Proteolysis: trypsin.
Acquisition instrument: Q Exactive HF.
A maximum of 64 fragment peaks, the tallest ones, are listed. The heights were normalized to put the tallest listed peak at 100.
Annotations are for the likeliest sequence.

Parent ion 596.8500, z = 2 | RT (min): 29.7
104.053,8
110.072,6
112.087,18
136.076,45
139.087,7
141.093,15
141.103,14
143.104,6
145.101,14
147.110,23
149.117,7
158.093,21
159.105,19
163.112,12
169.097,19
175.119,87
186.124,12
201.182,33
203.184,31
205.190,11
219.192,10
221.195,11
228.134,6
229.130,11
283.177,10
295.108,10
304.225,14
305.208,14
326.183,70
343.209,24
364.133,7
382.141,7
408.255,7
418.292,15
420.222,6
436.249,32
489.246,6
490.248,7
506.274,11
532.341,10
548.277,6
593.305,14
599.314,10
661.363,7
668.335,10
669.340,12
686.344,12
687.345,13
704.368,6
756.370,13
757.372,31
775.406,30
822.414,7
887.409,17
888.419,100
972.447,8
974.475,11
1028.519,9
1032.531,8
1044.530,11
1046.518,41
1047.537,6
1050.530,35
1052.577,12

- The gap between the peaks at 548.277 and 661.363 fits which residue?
  The gap comes to 113.086. The residue that fits is leucine or isoleucine (L/I), residue mass 113.084.

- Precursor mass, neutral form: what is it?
  Taking the proton mass 1.00728 off the m/z and then multiplying by 2 gives 1191.685 Da.

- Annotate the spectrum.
  175.12 -> y1 | 420.22 -> y4 | 548.28 -> y5 | 661.36 -> y6 | 775.41 -> y7 | 532.34 -> b2 | 158.09 -> y1-NH3 | 112.09 -> immonium R-NH3

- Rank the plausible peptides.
  [iTRAQ8plex]-LNLQTGSR
Confidence: 99%
Looks chimeric with: [iTRAQ8plex]-MYSYPAR (2+), giving 343.21 -> y3 | 506.27 -> y4 | 593.31 -> y5 | 599.31 -> b2 | 686.34 -> b3 | 756.37 -> y6